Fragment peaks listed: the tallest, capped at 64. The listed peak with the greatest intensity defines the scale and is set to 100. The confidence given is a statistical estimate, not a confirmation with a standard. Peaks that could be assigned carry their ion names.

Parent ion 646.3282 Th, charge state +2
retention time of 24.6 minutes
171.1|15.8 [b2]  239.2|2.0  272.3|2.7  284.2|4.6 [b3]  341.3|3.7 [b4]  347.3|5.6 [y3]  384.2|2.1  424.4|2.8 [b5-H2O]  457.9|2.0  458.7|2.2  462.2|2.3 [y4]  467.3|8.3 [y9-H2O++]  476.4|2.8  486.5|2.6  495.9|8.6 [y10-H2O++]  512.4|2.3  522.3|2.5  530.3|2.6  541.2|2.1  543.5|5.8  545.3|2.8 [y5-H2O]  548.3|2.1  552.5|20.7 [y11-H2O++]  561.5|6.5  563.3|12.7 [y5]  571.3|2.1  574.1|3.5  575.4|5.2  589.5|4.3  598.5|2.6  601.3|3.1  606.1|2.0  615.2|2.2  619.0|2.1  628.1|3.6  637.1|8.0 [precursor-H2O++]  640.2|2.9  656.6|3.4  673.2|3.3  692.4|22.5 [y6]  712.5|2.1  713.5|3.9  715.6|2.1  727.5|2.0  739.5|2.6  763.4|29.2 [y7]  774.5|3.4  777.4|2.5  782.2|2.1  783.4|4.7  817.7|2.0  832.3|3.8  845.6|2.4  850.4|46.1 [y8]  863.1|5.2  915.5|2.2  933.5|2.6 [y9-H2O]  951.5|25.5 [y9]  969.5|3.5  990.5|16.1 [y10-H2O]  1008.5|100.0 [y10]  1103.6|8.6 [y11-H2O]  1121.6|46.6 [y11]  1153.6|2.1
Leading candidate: AVLGTSAETDATR
Estimated probability: 99%
Molecular formula: C52H90N16O22; Monoisotopic mass: 1290.6416 Da; Precursor mass error: +0.2 ppm; Matched intensity: 76%; Observed mass: 1290.642 Da; Order not fixed by the main ion series: A1-V2, A11-R13

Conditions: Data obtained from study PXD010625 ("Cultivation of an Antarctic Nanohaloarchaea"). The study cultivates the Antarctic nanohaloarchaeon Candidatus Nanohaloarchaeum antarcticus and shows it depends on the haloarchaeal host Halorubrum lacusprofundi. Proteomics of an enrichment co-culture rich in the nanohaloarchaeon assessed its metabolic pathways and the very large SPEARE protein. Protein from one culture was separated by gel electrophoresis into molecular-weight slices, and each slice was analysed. The sample: run type: fraction series; organism: Candidatus Nanohaloarchaeum antarcticus with Halorubrum lacusprofundi (enrichment co-culture); material: cells (whole cell protein extract); extract: SDS-PAGE gel slice, in-gel trypsin digest; fraction: gel slice below 52 kDa. Protease for the digest: trypsin. The data come from Orbitrap Fusion Lumos. Fragment tolerance: 0.5 m/z.